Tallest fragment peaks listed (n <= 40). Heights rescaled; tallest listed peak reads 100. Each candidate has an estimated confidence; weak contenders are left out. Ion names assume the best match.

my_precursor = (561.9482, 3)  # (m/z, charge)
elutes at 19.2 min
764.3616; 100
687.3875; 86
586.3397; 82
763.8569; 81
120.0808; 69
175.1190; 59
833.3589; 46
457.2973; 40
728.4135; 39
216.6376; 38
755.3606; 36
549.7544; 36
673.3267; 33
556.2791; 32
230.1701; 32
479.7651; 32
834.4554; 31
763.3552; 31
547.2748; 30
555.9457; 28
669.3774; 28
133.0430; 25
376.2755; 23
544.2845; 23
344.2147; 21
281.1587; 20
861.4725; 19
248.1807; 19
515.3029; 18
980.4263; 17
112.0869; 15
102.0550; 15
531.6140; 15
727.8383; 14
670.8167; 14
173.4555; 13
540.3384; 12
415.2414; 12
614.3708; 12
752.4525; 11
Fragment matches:
ion	m/z
b4+	687.3875
b3+	586.3397
imm. F	120.0808
y1+	175.1190
y6-NH3+	833.3589
b2+	457.2973
y3++	216.6376
b10++	755.3606
y8++	549.7544
y5-NH3+	673.3267
precursor-NH3+++	556.2791
tag ion	230.1701
b5+	834.4554
precursor-H2O+++	555.9457
b4-H2O+	669.3774
imm. C(cam)	133.0430
y4-NH3+	544.2845
b1+	344.2147
y4++	281.1587
y7-NH3+	980.4263
imm. R-NH3	112.0869
imm. E	102.0550
y10++	670.8167
y3-NH3+	415.2414
Peptide call: (tmt)-NLETFC(cam)EETRR - almost certain, 99%
Formula: C67[13C]4H115N20[15N]O24S | Explained intensity: 64% | Bond coverage: 8 of 10 | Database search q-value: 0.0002 | From protein: Leucine--tRNA ligase, cytoplasmic (LARS1, Q9P2J5) | Taxon: Homo sapiens | Residues whose order the peaks leave open: C6-E7, T9-R10

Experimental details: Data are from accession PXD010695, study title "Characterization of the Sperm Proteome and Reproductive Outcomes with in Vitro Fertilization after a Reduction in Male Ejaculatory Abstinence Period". In terms of species, the sample is from Homo sapiens. Sample conditions: material: sperm from semen; clinical group: normal. Peptides were generated by digestion with trypsin. Data were collected with HCD fragmentation on Orbitrap Fusion.